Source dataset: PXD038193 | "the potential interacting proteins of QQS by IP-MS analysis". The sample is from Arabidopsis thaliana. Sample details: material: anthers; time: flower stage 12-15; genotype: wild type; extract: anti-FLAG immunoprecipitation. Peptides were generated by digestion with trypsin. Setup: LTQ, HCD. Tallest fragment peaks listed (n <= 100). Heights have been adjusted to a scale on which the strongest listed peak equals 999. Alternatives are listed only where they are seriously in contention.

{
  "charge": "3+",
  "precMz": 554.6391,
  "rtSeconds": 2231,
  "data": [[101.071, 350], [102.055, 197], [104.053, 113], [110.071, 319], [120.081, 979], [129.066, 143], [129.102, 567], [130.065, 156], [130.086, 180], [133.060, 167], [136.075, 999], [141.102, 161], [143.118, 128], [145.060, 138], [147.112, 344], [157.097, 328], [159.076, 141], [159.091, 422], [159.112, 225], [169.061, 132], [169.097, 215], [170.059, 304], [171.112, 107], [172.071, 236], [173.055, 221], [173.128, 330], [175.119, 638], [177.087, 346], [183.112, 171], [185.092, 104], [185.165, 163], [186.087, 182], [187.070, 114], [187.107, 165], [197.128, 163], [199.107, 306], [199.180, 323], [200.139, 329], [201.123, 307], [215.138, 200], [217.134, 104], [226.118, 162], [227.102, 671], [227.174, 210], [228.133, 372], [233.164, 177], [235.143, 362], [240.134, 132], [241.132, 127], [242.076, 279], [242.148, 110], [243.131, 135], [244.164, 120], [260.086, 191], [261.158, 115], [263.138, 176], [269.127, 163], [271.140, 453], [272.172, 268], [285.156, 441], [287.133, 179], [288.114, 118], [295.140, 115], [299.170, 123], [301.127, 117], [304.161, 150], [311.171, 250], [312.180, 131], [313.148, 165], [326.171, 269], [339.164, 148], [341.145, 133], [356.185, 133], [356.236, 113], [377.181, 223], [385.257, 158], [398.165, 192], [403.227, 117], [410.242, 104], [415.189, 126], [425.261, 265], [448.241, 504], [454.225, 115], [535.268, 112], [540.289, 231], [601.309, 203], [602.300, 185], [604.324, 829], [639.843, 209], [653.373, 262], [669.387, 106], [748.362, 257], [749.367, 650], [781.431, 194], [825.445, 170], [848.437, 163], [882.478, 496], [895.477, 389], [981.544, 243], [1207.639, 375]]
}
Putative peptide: VGNLAPEVTQLDLHR
Chance of being right: 99%
Also possible: -
Mods: none; Chemical formula: C72H120N22O23; Precursor neutral mass: 1660.895 Da; Residues whose order the peaks leave open: V1-G2, P6-E7
Ion assignments:
175.12	y1
312.18	y2
425.26	y3
540.29	y4
653.37	y5
781.43	y6
882.48	y7
981.54	y8
1207.64	y10
604.32	y10²⁺
639.84	y11²⁺
157.10	b2
271.14	b3
129.10	a2
285.16	int(GNL)
299.17	int(NLA)
326.17	int(PEV)
101.07	imm Q
102.06	imm E
110.07	imm H